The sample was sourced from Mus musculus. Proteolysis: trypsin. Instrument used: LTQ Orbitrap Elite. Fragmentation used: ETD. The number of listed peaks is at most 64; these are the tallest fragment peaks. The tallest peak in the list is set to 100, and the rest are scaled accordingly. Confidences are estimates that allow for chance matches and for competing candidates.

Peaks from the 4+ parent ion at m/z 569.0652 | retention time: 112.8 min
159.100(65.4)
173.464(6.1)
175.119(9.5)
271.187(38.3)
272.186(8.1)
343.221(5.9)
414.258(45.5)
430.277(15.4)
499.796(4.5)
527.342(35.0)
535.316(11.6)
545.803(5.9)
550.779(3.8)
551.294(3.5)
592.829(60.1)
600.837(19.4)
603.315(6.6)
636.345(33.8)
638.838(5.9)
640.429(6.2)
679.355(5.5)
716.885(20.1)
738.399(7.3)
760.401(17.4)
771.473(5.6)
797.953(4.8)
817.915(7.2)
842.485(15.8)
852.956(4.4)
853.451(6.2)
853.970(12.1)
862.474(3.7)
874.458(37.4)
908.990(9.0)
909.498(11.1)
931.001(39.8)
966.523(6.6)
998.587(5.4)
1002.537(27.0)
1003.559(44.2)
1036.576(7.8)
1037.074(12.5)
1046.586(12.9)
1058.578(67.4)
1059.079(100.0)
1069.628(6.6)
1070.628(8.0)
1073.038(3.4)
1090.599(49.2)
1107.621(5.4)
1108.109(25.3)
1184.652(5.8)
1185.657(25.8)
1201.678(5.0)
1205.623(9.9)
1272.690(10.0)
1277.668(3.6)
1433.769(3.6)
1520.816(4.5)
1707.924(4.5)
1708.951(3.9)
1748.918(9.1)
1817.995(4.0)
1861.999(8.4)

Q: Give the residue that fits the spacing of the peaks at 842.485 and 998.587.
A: Here the gap is 156.102, a match for arginine (R) with its residue mass of 156.101.

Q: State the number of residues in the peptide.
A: Length: 21 residues.

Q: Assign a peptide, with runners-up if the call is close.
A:
1. RPEPAQPPISDARSDLLAAIR (confidence 0.99)

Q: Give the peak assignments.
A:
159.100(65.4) z1
173.464(6.1) ?
175.119(9.5) y1
271.187(38.3) c2
272.186(8.1) z2
343.221(5.9) z3
414.258(45.5) z4
430.277(15.4) y4
499.796(4.5) z9++
527.342(35.0) z5
535.316(11.6) z10++
545.803(5.9) c10++
550.779(3.8) ?
551.294(3.5) ?
592.829(60.1) z11++
600.837(19.4) ?
603.315(6.6) c11++
636.345(33.8) z12++
638.838(5.9) c12++
640.429(6.2) z6
679.355(5.5) ?
716.885(20.1) c13++
738.399(7.3) ?
760.401(17.4) c14++
771.473(5.6) y7
797.953(4.8) ?
817.915(7.2) c15++
842.485(15.8) z8
852.956(4.4) ?
853.451(6.2) ?
853.970(12.1) z16++
862.474(3.7) ?
874.458(37.4) c16++
908.990(9.0) ?
909.498(11.1) ?
931.001(39.8) c17++
966.523(6.6) c18++
998.587(5.4) z9
1002.537(27.0) z19++
1003.559(44.2) c9
1036.576(7.8) ?
1037.074(12.5) ?
1046.586(12.9) ?
1058.578(67.4) c20++
1059.079(100.0) c20++ M+1
1069.628(6.6) z10
1070.628(8.0) z10+H
1073.038(3.4) ?
1090.599(49.2) c10
1107.621(5.4) ?
1108.109(25.3) ?
1184.652(5.8) z11
1185.657(25.8) z11+H
1201.678(5.0) ?
1205.623(9.9) c11
1272.690(10.0) z12+H
1277.668(3.6) ?
1433.769(3.6) ?
1520.816(4.5) ?
1707.924(4.5) ?
1708.951(3.9) ?
1748.918(9.1) ?
1817.995(4.0) ?
1861.999(8.4) ?

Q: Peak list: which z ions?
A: z1, z2, z3, z4, z5, z6, z8, z9, z10, z11, z12, z16 and z19.

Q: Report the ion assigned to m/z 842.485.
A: You are looking at z8 at m/z 842.485, which corresponds to the last 8 residues (SDLLAAIR), charge 1+.